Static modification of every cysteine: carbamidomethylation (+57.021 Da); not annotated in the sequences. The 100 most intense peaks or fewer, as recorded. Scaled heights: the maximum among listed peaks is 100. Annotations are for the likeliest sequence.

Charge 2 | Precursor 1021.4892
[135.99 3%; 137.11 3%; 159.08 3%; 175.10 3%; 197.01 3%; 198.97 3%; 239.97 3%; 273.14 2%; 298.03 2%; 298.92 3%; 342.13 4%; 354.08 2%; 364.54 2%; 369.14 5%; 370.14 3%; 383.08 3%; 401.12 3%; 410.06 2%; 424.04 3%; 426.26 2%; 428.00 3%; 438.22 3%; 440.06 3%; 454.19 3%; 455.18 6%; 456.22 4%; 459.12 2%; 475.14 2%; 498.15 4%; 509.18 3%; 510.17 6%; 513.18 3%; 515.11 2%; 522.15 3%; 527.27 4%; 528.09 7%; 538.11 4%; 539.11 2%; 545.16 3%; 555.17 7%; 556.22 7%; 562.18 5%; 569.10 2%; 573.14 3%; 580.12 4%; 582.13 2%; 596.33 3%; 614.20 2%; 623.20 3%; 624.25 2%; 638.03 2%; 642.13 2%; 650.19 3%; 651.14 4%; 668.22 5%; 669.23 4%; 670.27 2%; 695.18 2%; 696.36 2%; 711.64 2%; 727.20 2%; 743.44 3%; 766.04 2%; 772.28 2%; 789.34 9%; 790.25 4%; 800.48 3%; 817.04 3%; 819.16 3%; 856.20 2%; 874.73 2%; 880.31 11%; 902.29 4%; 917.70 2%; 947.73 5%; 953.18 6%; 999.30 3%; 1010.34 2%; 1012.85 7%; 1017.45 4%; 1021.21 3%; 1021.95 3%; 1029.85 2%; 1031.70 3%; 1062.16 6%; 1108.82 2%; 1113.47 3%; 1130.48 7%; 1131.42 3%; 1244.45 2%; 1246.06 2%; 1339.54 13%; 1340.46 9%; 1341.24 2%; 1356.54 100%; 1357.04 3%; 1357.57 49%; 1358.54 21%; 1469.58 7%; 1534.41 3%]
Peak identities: 1356.54 y12, 1339.54 y12-NH3 or a13, 789.34 y7, 1130.48 y10, 555.17 b6-H2O, 1469.58 y13, 668.22 b7-H2O, 369.14 b5-H2O, 562.18 y5, 790.25 y7 M+1, 902.29 y8, 1131.42 y10 M+1, 573.14 b6, 159.08 Imm-W, 1113.47 y10-NH3, 175.10 y1, 772.28 y7-NH3, 475.14 y4
Assignment: GAGNSWIPENNINISNGER [0.99]
Modifications: none
Calculated monoisotopic mass: 2040.9613 Da
Mass error: +1.2 ppm
Explained intensity: 36%
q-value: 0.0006
Source protein: Lipase (Tery_3878, Q10XV8)
Organism: Trichodesmium erythraeum
Precursor neutral mass: 2040.964 Da

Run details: Species: Trichodesmium erythraeum IMS101. Experimental condition: strain: IMS101. The digest was prepared with trypsin. Analysis was carried out on Orbitrap Fusion. MS2 resolution: low (0.5 m/z tolerance).